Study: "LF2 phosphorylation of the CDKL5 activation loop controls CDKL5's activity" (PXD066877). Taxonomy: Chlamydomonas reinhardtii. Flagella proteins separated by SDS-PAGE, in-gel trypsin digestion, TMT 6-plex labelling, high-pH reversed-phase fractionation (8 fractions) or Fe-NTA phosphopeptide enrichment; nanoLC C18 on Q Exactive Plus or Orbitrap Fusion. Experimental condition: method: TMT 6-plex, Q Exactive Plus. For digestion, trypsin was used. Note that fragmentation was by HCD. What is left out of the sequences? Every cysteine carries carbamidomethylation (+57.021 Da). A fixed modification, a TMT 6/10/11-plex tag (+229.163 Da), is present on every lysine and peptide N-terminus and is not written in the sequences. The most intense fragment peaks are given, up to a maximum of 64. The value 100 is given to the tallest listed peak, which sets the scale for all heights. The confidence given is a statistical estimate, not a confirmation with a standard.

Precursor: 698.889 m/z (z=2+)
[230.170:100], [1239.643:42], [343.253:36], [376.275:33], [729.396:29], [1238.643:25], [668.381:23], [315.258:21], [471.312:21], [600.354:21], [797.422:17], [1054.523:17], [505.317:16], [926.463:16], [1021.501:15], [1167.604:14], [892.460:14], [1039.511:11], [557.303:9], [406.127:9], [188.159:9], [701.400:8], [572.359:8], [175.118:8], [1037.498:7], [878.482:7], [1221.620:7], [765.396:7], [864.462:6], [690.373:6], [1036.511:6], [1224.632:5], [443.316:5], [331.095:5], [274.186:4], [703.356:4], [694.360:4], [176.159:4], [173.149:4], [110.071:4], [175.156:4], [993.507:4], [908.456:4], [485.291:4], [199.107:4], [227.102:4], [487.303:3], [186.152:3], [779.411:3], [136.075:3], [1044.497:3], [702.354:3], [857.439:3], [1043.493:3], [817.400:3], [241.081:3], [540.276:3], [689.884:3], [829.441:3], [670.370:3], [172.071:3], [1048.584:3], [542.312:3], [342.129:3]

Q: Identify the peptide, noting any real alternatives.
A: LQEEYEK
Reliability: confident, 99%
Close rivals: -

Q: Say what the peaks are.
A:
| m/z | ion |
|---|---|
| 136.075 | imm. Y |
| 230.170 | intact tag |
| 315.258 | a1 |
| 343.253 | b1 |
| 376.275 | y1 |
| 443.316 | a2 |
| 471.312 | b2 |
| 487.303 | y2-H2O |
| 505.317 | y2 |
| 572.359 | a3 |
| 600.354 | b3 |
| 668.381 | y3 |
| 689.884 | precursor-H2O^2+ |
| 690.373 | precursor-NH3^2+ |
| 701.400 | a4 |
| 729.396 | b4 |
| 779.411 | y4-H2O |
| 797.422 | y4 |
| 864.462 | a5 |
| 892.460 | b5 |
| 908.456 | y5-H2O |
| 926.463 | y5 |
| 993.507 | a6 |
| 1021.501 | b6 |
| 1036.511 | y6-H2O |
| 1037.498 | y6-NH3 |
| 1054.523 | y6 |

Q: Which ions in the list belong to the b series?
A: b1, b2, b3, b4, b5 and b6.

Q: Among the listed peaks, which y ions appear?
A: y1, y2, y3, y4, y5 and y6.